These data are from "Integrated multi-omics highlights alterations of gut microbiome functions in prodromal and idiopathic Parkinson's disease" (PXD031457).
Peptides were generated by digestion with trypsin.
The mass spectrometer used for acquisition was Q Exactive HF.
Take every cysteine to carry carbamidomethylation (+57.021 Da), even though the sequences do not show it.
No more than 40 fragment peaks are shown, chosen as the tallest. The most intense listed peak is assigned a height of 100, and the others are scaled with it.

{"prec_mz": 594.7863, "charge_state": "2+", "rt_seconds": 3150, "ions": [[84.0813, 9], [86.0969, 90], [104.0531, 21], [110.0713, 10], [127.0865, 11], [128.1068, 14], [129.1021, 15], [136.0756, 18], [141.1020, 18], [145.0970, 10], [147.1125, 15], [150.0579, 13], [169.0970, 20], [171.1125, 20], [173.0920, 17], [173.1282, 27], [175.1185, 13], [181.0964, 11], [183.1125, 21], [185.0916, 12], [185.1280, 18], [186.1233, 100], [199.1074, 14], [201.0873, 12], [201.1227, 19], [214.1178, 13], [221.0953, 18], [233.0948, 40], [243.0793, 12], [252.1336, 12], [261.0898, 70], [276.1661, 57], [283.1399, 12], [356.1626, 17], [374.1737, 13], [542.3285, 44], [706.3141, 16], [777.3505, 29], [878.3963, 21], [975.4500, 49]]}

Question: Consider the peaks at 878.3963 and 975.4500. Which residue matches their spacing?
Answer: gap=97.0537; residue=proline (P); residue mass=97.0528

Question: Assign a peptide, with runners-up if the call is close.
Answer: NVPTAWEDTR (0.99)

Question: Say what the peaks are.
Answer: 186.12: a2, 276.17: y2, 975.45: y8, 777.35: y6, 878.40: y7, 706.31: y5, 175.12: y1, 214.12: b2

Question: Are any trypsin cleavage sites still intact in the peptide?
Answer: The peptide contains none.

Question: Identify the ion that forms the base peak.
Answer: That's a2 at m/z 186.1233, in other words the first 2 residues (NV), charge 1+, minus CO.

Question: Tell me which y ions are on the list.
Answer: y1, y2, y5, y6, y7 and y8.

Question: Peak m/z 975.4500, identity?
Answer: m/z 975.4500 is labelled y8, which refers to the last 8 residues (PTAWEDTR), charge 1+.